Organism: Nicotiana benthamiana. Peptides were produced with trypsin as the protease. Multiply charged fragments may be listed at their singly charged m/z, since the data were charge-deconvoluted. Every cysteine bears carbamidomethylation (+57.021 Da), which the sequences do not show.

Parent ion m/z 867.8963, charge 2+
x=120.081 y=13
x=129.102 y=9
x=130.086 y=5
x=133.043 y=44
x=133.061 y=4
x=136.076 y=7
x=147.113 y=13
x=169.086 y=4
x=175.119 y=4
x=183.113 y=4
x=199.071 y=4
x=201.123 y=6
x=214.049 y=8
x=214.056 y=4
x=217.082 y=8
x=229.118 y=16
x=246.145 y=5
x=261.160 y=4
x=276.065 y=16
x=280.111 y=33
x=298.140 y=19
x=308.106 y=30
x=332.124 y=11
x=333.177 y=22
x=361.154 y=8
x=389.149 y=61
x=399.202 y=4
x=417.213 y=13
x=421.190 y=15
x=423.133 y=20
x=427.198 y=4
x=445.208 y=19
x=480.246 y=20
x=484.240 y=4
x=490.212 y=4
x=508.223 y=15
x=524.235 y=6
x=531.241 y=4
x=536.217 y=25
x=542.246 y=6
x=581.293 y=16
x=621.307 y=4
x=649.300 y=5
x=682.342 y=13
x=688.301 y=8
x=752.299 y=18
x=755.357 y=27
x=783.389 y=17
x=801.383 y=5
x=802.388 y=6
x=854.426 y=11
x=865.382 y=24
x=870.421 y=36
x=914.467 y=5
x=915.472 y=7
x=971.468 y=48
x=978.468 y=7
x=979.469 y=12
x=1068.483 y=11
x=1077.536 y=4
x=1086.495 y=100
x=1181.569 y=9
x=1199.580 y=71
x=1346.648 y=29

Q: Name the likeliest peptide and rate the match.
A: LDCFLDTSTTTFGEK (99%)

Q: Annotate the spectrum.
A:
y1 147.113
y3 333.177
y4 480.246
y5 581.293
y6 682.342
y7 783.389
y8 870.421
y9 971.468
y10 1086.495
y11 1199.580
y12 1346.648
b2 229.118
b3 389.149
b4 536.217
b5 649.300
b7 865.382
y1-H2O 129.102
y1-NH3 130.086
y8-NH3++ 427.198
y10-H2O 1068.483
y11-H2O 1181.569
a2 201.123
a3 361.154
a4 508.223
a5 621.307
internal-DT-H2O 199.071
internal-DT 217.082
internal-FL 261.160
internal-DC 276.065
internal-CF-CO 280.111
internal-CF 308.106
internal-CFL 421.190
internal-DCF 423.133
imm(F) 120.081
imm(C(cam)) 133.043